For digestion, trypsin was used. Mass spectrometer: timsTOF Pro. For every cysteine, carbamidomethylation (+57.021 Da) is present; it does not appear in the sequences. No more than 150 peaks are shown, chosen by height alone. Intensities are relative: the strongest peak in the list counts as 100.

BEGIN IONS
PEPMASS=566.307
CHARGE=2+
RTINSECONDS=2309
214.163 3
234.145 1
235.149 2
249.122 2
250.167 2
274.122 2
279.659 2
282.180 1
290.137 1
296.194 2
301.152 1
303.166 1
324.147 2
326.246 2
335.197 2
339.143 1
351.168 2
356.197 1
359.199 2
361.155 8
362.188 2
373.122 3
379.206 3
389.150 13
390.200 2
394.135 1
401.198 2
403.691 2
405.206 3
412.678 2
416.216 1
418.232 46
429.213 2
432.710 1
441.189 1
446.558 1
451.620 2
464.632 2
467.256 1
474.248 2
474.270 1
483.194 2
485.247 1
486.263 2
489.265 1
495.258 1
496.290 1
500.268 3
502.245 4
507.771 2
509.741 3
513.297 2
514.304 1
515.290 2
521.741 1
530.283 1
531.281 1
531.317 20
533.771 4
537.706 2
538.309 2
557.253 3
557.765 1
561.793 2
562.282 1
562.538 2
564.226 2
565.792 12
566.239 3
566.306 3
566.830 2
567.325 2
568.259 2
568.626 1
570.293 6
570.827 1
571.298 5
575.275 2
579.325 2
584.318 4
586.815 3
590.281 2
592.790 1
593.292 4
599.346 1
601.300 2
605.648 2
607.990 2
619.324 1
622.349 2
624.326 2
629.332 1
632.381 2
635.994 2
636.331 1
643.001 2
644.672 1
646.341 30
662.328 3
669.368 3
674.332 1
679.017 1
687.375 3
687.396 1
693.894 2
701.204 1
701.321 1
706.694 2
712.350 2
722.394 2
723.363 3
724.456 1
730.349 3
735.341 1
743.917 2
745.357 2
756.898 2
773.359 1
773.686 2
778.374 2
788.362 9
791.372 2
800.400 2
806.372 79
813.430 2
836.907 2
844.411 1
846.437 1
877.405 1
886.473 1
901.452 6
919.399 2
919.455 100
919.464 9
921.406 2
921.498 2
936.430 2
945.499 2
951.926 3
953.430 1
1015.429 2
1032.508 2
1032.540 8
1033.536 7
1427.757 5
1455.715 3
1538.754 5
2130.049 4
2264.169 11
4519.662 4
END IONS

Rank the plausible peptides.
VIICDLPSSK (confident, 99%)

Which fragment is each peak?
[(234.145, "y2"), (274.122, "internal IC"), (303.166, "y3-H2O"), (326.246, "b3"), (389.150, "internal ICD"), (401.198, "y4-NH3"), (403.691, "y7 2+"), (418.232, "y4"), (507.771, "y9-H2O 2+"), (513.297, "y5-H2O"), (514.304, "y5-H2O iso1"), (531.317, "y5"), (566.306, "parent 2+"), (601.300, "b5"), (646.341, "y6"), (788.362, "y7-H2O"), (806.372, "y7"), (901.452, "y8-H2O"), (919.455, "y8"), (1032.540, "y9"), (1033.536, "y9 iso1")]

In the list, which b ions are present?
b3 and b5.

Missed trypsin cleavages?
Zero.

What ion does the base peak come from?
m/z 919.455 is y8: the last 8 residues (ICDLPSSK), charge 1+.

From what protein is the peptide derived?
3-hydroxyacyl-CoA dehydrogenase type-2-like protein (BJG266_LOCUS1187, A0A814RJM6, Adineta steineri), residues 30 to 39 (other genes whose proteins hold it: 12).